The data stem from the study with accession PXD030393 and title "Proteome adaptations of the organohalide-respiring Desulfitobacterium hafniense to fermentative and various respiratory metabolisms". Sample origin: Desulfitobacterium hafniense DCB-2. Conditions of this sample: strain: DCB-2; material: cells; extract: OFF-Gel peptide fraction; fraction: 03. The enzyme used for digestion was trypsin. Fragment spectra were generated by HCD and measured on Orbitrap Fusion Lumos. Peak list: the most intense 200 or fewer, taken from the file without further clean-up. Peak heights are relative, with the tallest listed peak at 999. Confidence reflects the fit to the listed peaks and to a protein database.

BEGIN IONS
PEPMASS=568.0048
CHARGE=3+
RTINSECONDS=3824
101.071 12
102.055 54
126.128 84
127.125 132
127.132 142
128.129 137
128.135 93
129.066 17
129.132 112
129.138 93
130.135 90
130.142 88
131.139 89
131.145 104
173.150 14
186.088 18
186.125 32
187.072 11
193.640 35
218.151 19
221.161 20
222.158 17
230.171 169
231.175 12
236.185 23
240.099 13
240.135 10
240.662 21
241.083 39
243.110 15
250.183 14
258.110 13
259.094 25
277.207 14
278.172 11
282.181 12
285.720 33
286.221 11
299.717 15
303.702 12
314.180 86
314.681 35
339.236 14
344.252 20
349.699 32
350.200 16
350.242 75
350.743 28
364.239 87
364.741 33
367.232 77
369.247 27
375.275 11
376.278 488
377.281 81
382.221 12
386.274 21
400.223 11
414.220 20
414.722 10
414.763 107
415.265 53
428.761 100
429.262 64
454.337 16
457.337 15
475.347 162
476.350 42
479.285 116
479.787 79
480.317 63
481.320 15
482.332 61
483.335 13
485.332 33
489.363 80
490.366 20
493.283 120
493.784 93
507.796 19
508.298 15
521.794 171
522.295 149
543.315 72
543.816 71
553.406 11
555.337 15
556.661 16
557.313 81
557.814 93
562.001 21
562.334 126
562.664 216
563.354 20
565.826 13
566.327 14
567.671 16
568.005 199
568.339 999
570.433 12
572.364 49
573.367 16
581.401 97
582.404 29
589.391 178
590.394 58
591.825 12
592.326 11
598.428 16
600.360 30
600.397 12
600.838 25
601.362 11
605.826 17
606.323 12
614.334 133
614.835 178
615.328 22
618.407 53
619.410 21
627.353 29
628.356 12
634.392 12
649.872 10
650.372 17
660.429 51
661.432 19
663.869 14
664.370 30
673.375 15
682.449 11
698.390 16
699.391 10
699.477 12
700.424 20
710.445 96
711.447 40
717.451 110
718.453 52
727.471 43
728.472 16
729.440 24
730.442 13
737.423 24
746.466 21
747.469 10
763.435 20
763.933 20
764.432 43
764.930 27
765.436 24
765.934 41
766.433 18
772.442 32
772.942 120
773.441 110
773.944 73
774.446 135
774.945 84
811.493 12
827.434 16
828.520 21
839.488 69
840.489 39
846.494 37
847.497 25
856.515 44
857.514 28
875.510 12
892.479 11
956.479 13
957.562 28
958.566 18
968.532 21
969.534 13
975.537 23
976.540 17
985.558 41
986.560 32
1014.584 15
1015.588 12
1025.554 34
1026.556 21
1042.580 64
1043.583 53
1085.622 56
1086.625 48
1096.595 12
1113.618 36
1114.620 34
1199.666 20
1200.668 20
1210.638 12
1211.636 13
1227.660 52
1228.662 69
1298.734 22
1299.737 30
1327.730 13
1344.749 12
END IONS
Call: (tmt)-RLVEEEGANVK(tmt)
Posterior probability: 99%
Other possibilities: nothing close
Molecular formula: C68[13C]8H130N18[15N]2O23
Matched intensity: 62%
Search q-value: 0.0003
Protein: Pyruvate kinase (Dhaf_2755, B8FWG8)
Taxon: Desulfitobacterium hafniense
Neutral mass: 1700.993 Da
Fragment assignments: 376.278 -> y1, 562.664 -> p-NH3+++ 13C, 568.005 -> p+++, 614.835 -> b9++ 13C, 589.391 -> y3, 521.794 -> b7++, 230.171 -> whole tag, 475.347 -> y2, 522.295 -> b7++ 13C, 127.132 -> reporter, 128.129 -> reporter, 614.334 -> b9++, 127.125 -> reporter, 562.334 -> p-NH3+++, 493.283 -> b6++, 129.132 -> reporter, 717.451 -> y5, 131.145 -> reporter, 428.761 -> b5++, 581.401 -> b3-NH3, 710.445 -> b4-NH3, 128.135 -> reporter, 557.814 -> b8++ 13C, 493.784 -> b6++ 13C, 129.138 -> reporter, 130.135 -> reporter, 131.139 -> reporter, 130.142 -> reporter, 364.239 -> b4++, 126.128 -> reporter, 377.281 -> y1 13C, 557.313 -> b8++, 1228.662 -> b9 13C, 839.488 -> b5-NH3, 1042.580 -> b7, 429.262 -> b5++ 13C, 482.332 -> b2-NH3, 590.394 -> y3 13C, 1085.622 -> a8, 102.055 -> imm(E), 1043.583 -> b7 13C, 718.453 -> y5 13C, 1227.660 -> b9, 660.429 -> y4, 572.364 -> y3-NH3, 1086.625 -> a8 13C, 856.515 -> b5, 727.471 -> b4, 476.350 -> y2 13C, 985.558 -> b6, 711.447 -> b4-NH3 13C, 840.489 -> b5-NH3 13C, 241.083 -> int. EE-H2O, 846.494 -> y6, 1113.618 -> b8, 193.640 -> b1++, 1025.554 -> b7-NH3, 1114.620 -> b8 13C, 364.741 -> b4++ 13C, 986.560 -> b6 13C, 1299.737 -> y10-H2O 13C, 582.404 -> b3-NH3 13C, 857.514 -> b5 13C, 957.562 -> a6, 259.094 -> int. EE, 847.497 -> y6 13C, 975.537 -> y7, 1298.734 -> y10-H2O, 828.520 -> a5, 562.001 -> p-H2O+++, 1026.556 -> b7-NH3 13C, 968.532 -> b6-NH3, 386.274 -> b1, 700.424 -> y5-NH3, 1199.666 -> a9, 1200.668 -> a9 13C, 661.432 -> y4 13C, 186.088 -> int. AN, 958.566 -> a6 13C, 129.066 -> int. GA, 605.826 -> b9-NH3++, 976.540 -> y7 13C, 598.428 -> b3, 728.472 -> b4 13C, 573.367 -> y3-NH3 13C, 457.337 -> y2-H2O, 299.717 -> b3++, 243.110 -> int. GAN, 1014.584 -> a7, 250.183 -> b2++, 663.869 -> b10++, 969.534 -> b6-NH3 13C, 240.099 -> int. EGA-H2O, 483.335 -> b2-NH3 13C, 1211.636 -> b9-NH3 13C, 258.110 -> int. EGA, 606.323 -> b9-NH3++ 13C, 101.071 -> int. GA-CO, 231.175 -> whole tag 13C, 1015.588 -> a7 13C, 1096.595 -> b8-NH3, 570.433 -> a3, 1210.638 -> b9-NH3, 699.477 -> a4, 187.072 -> int. EG, 649.872 -> y10-H2O++
Probably mixed in: (tmt)-HLM(ox)AEEQELK(tmt)/3 at m/z 567.98, with 480.317 -> b2, 489.363 -> y2, 618.407 -> y3, 627.353 -> b3, 698.390 -> b4, 746.466 -> y4, 827.434 -> b5, 875.510 -> y5, 956.479 -> b6